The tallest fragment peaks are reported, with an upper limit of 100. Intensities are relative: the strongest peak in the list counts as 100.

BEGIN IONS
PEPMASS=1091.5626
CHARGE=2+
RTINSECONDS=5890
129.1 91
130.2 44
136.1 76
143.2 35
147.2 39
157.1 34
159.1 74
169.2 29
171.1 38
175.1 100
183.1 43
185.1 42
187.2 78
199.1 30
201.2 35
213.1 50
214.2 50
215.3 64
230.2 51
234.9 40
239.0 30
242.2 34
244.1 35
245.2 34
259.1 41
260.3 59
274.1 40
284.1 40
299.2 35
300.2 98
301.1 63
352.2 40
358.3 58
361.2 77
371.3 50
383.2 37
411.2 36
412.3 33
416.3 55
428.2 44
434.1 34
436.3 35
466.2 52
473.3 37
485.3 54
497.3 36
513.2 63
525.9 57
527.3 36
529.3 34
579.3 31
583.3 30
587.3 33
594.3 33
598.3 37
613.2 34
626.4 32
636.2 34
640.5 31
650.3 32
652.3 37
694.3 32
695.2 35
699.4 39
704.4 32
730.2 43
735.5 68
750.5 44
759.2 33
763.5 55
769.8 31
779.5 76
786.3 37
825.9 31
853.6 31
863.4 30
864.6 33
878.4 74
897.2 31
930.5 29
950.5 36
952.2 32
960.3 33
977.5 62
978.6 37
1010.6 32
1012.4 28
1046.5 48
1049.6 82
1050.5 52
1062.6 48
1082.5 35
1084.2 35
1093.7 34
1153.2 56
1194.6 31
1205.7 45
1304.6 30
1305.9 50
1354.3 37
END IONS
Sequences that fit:
* IGEYYHDVLTQLGFNATLK (almost certain, 99%)
PTMs: none
Theoretical neutral mass: 2181.1106 Da
Explained intensity: 22%
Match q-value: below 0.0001
Order not shown by the fragments: I1-G2, L9-Q11, G13-A16
Annotation:
- y1-H2O+, 129.1
- immonium Y, 136.1
- a2+, 143.2
- y1+, 147.2
- b2+, 171.1
- y2-H2O+, 242.2
- y2+, 260.3
- b3+, 300.2
- y3+, 361.2
- b5+, 626.4
- y7+, 750.5
- b6+, 763.5
- y8+, 863.4
- b7+, 878.4
- b8+, 977.5
- b8+ isotope, 978.6
- precursor-H2O++, 1082.5
- y11+, 1205.7
- y12+, 1304.6

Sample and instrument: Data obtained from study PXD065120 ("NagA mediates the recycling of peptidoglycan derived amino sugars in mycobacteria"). Sample organism: Mycolicibacterium smegmatis. Sample conditions: material: whole cells; medium: Middlebrook 7H9; time: mid-exponential phase (OD600 0.8); genotype: wild type. Proteins were digested with trypsin. Tandem mass spectra were obtained on Orbitrap Fusion. Expect fragment mass errors of up to 0.5 m/z.